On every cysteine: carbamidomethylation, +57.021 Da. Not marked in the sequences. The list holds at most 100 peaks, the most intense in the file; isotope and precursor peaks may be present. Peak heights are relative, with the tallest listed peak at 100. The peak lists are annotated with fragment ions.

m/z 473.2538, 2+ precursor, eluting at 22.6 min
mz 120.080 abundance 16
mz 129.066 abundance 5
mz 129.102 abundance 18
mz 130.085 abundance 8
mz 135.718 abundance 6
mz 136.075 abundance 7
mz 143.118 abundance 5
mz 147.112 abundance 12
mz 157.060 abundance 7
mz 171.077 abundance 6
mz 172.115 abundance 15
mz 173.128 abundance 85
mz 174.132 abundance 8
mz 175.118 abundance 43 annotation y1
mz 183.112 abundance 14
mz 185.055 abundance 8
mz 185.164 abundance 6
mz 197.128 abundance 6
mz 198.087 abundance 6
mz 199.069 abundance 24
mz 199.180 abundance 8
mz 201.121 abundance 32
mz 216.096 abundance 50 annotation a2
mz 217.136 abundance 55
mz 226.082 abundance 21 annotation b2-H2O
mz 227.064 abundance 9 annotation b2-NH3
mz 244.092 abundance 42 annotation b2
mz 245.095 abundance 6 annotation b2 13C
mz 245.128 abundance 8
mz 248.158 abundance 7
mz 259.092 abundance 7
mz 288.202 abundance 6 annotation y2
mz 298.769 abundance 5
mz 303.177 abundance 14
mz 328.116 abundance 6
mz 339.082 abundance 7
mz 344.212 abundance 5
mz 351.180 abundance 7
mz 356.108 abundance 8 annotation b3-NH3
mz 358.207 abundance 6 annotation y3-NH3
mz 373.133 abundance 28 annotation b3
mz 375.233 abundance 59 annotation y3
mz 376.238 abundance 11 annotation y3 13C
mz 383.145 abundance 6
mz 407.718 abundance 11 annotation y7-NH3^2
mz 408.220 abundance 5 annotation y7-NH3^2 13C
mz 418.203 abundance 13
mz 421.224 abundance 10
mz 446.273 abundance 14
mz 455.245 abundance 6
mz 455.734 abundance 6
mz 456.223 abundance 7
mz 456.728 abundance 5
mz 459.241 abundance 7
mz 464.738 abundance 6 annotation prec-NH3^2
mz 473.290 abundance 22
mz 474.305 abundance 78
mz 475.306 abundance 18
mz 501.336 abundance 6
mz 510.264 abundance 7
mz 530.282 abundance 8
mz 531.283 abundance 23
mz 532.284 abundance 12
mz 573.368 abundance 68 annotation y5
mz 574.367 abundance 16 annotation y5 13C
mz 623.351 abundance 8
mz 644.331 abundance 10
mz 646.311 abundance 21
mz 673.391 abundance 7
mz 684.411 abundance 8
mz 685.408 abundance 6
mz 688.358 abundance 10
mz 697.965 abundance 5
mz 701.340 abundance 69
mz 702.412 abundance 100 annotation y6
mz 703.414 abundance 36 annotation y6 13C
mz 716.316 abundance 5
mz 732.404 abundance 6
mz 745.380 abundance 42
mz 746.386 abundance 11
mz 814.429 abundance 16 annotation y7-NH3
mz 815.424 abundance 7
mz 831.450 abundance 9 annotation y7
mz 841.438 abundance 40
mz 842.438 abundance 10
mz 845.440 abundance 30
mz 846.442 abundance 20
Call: NEEVVSIR (near certain, 99%)
Calculated mass: 944.4927 Da | Mass error: +0.4 ppm | Stretches of unproven order: none

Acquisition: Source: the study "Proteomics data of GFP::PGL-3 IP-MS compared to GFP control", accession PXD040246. Sample origin: Caenorhabditis elegans. Sample details: material: embryos; treatment: heat stress (26 °C); extract: GFP-Trap immunoprecipitation. The digesting enzyme was trypsin. Data were collected with HCD fragmentation on Orbitrap Exploris 480.